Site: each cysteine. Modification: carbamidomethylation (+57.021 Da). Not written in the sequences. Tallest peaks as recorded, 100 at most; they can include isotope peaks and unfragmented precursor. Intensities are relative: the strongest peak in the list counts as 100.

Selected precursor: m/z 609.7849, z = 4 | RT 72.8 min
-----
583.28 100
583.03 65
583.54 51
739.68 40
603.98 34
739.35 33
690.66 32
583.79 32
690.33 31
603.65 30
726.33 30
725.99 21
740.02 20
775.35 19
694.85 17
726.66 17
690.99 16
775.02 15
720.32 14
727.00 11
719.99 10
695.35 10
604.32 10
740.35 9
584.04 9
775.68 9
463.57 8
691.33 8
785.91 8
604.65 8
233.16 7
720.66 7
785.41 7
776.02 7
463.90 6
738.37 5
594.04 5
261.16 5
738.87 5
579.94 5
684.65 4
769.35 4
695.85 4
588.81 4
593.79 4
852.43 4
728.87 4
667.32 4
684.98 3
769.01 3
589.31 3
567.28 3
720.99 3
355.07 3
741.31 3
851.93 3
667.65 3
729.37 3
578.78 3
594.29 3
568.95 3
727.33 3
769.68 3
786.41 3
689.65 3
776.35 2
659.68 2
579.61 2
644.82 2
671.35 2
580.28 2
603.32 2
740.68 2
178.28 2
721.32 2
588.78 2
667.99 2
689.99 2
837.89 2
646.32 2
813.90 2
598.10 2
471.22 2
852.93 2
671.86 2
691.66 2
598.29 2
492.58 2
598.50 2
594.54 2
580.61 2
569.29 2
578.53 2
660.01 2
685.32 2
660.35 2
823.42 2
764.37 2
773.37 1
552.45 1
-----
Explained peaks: 726.33: y18^3 isotope, 725.99: y18^3, 775.35: y19^3 isotope, 694.85: y11^2, 726.66: y18^3 2nd isotope, 775.02: y19^3, 727.00: y18^3 3rd isotope, 695.35: y11^2 isotope, 775.68: y19^3 2nd isotope, 463.57: y11^3, 785.91: y13-H2O^2, 233.16: a2, 776.02: y19^3 3rd isotope, 463.90: y11^3 isotope, 738.37: y12^2, 594.04: p-CH4SO^4 isotope, 261.16: b2, 738.87: y12^2 isotope, 695.85: y11^2 2nd isotope, 588.81: y9^2, 593.79: p-CH4SO^4, 852.43: y15^2 isotope, 589.31: y9^2 isotope, 851.93: y15^2, 594.29: p-CH4SO^4 2nd isotope, 786.41: y13-H2O^2 isotope, 646.32: y10^2, 852.93: y15^2 2nd isotope, 492.58: y12^3, 594.54: p-CH4SO^4 3rd isotope, 823.42: y14^2
Candidates:
1) IFCCH[+15.9949]GGLSPDLQSM[+15.9949]EQIRR: 40%
Measured neutral mass: 2435.110 Da

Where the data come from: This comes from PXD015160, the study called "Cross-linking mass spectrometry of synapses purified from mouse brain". This sample is of Mus musculus origin. Conditions of this sample: material: hippocampal synaptosomes; treatment: DSSO cross-linking. Enzymatic digestion was performed using trypsin. Tandem mass spectra were obtained on LTQ Orbitrap by means of CID fragmentation.